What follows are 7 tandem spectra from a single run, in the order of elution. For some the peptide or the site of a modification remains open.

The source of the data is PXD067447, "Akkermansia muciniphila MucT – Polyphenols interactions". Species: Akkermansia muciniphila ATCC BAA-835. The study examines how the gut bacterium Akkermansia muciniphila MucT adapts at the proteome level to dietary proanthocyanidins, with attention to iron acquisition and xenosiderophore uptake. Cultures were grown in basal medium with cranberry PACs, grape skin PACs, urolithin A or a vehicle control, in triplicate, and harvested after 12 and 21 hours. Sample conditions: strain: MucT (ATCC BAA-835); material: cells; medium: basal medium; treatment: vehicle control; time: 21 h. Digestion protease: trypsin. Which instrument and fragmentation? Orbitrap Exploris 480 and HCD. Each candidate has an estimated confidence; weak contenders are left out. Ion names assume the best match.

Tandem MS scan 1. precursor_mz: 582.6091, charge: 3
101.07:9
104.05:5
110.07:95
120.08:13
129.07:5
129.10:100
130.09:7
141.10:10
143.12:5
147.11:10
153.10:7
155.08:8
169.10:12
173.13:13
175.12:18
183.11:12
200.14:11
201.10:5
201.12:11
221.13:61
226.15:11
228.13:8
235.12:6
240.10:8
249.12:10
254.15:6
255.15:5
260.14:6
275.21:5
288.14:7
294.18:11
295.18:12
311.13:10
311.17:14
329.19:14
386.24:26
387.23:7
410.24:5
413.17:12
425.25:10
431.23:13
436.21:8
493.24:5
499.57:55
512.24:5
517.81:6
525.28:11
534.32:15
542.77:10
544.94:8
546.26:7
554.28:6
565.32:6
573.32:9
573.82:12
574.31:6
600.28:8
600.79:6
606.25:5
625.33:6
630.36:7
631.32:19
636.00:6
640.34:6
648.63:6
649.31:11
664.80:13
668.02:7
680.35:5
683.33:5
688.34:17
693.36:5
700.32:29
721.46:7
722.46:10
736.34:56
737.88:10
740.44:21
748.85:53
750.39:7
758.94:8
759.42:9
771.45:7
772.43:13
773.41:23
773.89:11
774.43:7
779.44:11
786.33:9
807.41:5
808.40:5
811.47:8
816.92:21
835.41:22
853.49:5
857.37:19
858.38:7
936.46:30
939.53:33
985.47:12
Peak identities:
- imm Q, 101.07
- imm H, 110.07
- imm F, 120.08
- y1, 175.12
- a2, 221.13
- b2, 249.12
- int. PAED, 413.17
- y4, 431.23
- b8-17^2+, 436.21
- y9^2+, 493.24
- y14^3+, 499.57
- y10^2+, 542.77
- b5, 546.26
- b11^2+, 600.28
- y12^2+, 664.80
- y6, 683.33
- y13^2+, 700.32
- y14^2+, 748.85
- y7, 786.33
- y8, 857.37
- y9, 985.47
Candidate sequences:
1. TFPAEDVKACHDAGQR picked at isotope +1 - 0.99
Matched intensity: 34%
Backbone bonds with an ion: 12 of 15
Source protein: Pyridoxal phosphate homeostasis protein (Amuc_1763, B2UMM5)
Taxon: Akkermansia muciniphila

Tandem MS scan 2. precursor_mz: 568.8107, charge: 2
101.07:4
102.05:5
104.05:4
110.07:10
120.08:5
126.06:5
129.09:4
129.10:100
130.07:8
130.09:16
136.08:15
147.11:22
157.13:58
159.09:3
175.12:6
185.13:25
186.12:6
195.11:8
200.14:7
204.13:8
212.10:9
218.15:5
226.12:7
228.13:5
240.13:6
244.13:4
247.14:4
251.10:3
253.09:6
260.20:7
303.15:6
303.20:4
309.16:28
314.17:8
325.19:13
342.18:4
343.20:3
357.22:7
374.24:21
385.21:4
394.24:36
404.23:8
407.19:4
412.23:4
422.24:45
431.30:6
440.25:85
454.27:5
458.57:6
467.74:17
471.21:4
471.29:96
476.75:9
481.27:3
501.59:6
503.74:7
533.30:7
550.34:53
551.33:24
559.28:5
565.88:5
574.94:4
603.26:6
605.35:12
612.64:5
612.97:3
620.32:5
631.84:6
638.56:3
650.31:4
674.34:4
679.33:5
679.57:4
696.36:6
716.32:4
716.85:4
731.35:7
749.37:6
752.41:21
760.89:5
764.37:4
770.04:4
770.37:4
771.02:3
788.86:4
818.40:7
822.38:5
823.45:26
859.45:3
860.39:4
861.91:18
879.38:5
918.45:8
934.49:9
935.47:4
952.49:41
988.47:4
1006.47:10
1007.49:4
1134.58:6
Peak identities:
- imm E, 102.05
- imm F, 120.08
- y1-18, 129.10
- y1-17, 130.09
- y1, 147.11
- a2, 157.13
- b2, 185.13
- y2-18, 186.12
- y2, 204.13
- y3, 303.20
- b3, 314.17
- a4, 357.22
- b4, 385.21
- y7^2+, 412.23
- y4, 431.30
- y8-18^2+, 467.74
- y8^2+, 476.75
- y9^2+, 533.30
- y5, 605.35
- y6, 752.41
- y7, 823.45
- y8-18, 934.49
- y8-17, 935.47
- y8, 952.49
Candidate sequences:
1. AIEAFC[+71.0371]KVGK - 0.90
Matched intensity: 35%
Backbone bonds with an ion: 9 of 9
Source protein: 2-amino-3-ketobutyrate coenzyme A ligase (kbl, B2ULD3)
Taxon: Akkermansia muciniphila

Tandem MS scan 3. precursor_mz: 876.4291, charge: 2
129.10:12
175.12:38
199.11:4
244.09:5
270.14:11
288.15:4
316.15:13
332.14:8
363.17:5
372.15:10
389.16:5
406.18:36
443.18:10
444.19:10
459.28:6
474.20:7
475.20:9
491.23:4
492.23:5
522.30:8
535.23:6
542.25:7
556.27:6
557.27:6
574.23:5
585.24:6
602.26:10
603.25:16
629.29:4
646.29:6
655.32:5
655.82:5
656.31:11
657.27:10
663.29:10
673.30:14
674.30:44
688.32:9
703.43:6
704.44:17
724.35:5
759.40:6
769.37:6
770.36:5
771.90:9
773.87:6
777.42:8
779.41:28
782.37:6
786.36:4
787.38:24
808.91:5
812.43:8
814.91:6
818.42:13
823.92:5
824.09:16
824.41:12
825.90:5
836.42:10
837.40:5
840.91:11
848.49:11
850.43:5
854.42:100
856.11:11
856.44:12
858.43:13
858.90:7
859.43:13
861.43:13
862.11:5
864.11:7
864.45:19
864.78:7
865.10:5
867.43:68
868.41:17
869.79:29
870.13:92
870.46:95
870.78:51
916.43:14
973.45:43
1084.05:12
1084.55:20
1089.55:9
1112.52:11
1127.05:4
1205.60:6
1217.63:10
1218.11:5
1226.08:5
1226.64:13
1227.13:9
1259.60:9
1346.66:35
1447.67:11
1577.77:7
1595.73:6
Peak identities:
- y1, 175.12
- b3-18, 270.14
- b3, 288.15
- y2-17, 332.14
- y3-17, 389.16
- y3, 406.18
- y4, 535.23
- y10-18^2+, 556.27
- y5, 663.29
- y13-17^2+, 724.35
- y14-17^2+, 773.87
- b7, 779.41
- b8-18, 818.42
- y15^2+, 825.90
- b8, 836.42
- p-18^2+, 867.43
- y8, 916.43
- y9, 973.45
- b11, 1089.55
- y10-17, 1112.52
- b12, 1217.63
- y11-17, 1259.60
- b13, 1346.66
- y13-17, 1447.67
Candidate sequences:
1. TSVTSFRGPGVQEGC[+71.0371]R - 0.75

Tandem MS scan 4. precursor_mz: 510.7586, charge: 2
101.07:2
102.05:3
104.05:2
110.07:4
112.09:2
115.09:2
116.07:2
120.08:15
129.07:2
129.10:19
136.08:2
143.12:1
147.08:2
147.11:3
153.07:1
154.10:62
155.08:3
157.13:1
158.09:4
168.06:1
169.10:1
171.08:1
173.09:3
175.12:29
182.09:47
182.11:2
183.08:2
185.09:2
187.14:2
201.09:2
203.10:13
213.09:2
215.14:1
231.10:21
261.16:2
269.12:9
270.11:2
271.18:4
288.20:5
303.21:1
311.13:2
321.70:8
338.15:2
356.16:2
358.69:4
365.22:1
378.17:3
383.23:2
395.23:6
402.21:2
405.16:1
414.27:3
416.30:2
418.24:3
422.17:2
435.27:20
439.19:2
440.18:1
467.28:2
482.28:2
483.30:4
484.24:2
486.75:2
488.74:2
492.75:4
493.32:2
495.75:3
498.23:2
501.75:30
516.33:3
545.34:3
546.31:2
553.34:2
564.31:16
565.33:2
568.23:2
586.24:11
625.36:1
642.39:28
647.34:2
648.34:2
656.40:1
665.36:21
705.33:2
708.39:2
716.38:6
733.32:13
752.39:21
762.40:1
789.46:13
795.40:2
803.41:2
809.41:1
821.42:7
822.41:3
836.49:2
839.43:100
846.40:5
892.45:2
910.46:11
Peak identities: none
Candidate sequences: unidentified

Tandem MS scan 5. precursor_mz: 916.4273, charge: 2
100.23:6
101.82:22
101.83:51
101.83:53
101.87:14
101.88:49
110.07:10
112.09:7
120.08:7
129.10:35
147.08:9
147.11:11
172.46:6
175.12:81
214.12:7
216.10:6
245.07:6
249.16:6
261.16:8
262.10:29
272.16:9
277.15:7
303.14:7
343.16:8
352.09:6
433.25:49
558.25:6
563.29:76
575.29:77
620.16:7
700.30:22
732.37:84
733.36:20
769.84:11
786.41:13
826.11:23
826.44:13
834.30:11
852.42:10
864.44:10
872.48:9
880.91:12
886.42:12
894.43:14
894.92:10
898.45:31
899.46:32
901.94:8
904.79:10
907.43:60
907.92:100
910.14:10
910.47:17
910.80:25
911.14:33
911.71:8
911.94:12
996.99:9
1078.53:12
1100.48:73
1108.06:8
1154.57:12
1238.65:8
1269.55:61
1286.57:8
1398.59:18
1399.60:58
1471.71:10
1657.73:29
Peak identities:
- imm R-17, 112.09
- imm F, 120.08
- y1, 175.12
- int. DE, 245.07
- a2, 249.16
- b2, 277.15
- b3, 433.25
- y4, 563.29
- y11^2+, 700.30
- b6, 732.37
- y12-17^2+, 769.84
- p-18^2+, 907.43
- p-17^2+, 907.92
- y8, 1100.48
- b10, 1269.55
- b11, 1398.59
- y11, 1399.60
- b13, 1657.73
Candidate sequences:
1. IYRPSDTC[+71.0371]FDEMKR - 0.35

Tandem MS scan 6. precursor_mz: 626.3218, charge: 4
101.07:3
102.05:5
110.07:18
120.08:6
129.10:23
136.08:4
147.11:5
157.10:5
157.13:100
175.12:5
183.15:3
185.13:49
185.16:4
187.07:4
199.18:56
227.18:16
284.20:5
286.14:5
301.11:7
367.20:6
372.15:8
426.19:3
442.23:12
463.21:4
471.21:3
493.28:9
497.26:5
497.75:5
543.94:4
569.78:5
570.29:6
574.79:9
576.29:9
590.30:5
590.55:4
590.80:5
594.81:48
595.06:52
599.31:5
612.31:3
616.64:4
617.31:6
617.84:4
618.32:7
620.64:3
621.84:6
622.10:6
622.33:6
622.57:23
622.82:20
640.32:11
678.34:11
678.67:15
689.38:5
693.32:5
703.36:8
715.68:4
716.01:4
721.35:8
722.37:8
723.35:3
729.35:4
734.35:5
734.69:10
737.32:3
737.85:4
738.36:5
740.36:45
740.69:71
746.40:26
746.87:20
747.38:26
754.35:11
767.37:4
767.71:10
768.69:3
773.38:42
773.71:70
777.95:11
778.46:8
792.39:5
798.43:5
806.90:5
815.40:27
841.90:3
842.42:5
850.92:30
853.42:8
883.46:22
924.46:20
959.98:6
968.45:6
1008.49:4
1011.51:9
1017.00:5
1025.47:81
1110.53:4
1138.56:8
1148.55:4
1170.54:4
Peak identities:
- imm Q, 101.07
- imm E, 102.05
- imm H, 110.07
- imm F, 120.08
- int. VG-28, 129.10
- int. VG, 157.10
- a2, 157.13
- y1, 175.12
- b2, 185.13
- int. GE, 187.07
- int. IL-28, 199.18
- int. IL, 227.18
- b3, 284.20
- int. VGE, 286.14
- int. GEN, 301.11
- int. GENA, 372.15
- y7^2+, 442.23
- y3, 463.21
- y8-17^2+, 497.75
- y14^3+, 543.94
- y9^2+, 574.79
- y4, 576.29
- y16^3+, 616.64
- y10-17^2+, 622.82
- y17^3+, 640.32
- y18^3+, 678.34
- y18^3+ M+1, 678.67
- y5, 689.38
- y12^2+, 703.36
- y19^3+, 721.35
- b15-17^2+, 737.85
- y13-17^2+, 738.36
- y20^3+, 740.36
- y20^3+ M+1, 740.69
- y6, 746.40
- y13^2+, 746.87
- y21^3+, 773.38
- y21^3+ M+1, 773.71
- y14^2+, 815.40
- y15-17^2+, 842.42
- y15^2+, 850.92
- y7, 883.46
- y16^2+, 924.46
- y17^2+, 959.98
- y18-17^2+, 1008.49
- y8, 1011.51
- y18^2+, 1017.00
Candidate sequences:
1. AIVGENAFAHSSGIHQHGILNC[+71.0371]R - 0.40

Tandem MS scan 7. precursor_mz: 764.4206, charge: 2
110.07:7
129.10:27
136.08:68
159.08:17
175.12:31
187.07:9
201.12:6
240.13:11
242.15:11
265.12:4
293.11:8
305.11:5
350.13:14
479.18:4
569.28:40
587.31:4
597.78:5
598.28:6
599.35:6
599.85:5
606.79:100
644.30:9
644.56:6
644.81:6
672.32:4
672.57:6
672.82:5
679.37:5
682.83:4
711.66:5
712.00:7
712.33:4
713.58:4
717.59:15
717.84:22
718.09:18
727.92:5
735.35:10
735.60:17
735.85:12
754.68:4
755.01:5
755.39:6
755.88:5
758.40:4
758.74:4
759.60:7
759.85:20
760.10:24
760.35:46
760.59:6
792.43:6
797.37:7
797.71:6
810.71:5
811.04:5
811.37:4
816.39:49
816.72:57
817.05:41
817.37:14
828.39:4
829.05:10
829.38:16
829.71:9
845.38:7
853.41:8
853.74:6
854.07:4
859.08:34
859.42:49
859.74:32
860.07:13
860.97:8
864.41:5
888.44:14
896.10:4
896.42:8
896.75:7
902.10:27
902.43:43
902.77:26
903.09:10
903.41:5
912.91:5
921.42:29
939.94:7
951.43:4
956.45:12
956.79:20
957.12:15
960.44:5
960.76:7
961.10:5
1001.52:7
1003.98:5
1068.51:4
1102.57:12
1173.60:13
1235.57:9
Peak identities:
- y1, 175.12
- b3, 242.15
- y11^2+, 587.31
- y13^2+, 679.37
- y7, 760.35
- y8, 888.44
- y9, 1001.52
- y10, 1102.57
- y11, 1173.60
Candidate sequences:
1. GLAIATLKPEC[+71.0371]GGAR - 0.20
2. GLALATLKPEC[+71.0371]GGAR - 0.20